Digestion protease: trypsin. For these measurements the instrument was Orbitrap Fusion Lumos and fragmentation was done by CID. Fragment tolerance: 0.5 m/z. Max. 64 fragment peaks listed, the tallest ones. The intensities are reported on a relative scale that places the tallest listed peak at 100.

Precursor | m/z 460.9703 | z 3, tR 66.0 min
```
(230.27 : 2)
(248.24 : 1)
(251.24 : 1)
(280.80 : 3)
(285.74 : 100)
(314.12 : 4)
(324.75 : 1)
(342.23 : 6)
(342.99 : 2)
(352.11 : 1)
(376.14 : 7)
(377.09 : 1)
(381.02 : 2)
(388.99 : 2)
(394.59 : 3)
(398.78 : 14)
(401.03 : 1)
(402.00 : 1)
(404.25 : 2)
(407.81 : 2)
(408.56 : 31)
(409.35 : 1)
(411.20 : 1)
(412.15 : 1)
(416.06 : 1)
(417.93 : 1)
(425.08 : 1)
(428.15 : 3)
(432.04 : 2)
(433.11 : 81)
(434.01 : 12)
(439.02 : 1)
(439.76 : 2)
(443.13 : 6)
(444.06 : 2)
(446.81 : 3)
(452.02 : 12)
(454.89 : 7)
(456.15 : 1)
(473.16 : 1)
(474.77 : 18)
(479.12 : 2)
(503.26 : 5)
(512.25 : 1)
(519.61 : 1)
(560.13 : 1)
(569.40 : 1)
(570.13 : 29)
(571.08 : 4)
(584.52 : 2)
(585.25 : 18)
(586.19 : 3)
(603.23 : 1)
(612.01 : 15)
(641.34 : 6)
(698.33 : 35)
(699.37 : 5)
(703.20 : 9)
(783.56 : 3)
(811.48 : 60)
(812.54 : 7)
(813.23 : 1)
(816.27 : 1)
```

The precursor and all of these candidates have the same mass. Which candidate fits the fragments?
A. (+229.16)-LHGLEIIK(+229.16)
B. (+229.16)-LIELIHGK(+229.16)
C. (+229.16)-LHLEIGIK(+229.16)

Answer: B, (+229.16)-LIELIHGK(+229.16).

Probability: 0.99
Assignments: {"376.14": "y1", "433.11": "y2", "570.13": "y3", "285.74": "y3²⁺", "342.23": "y4²⁺", "398.78": "y5²⁺", "585.25": "b3", "698.33": "b4", "811.48": "b5", "474.77": "b6²⁺", "503.26": "b7²⁺", "428.15": "a2", "377.09": "y1+i", "434.01": "y2+i", "571.08": "y3+i", "586.19": "b3+i", "699.37": "b4+i", "812.54": "b5+i"}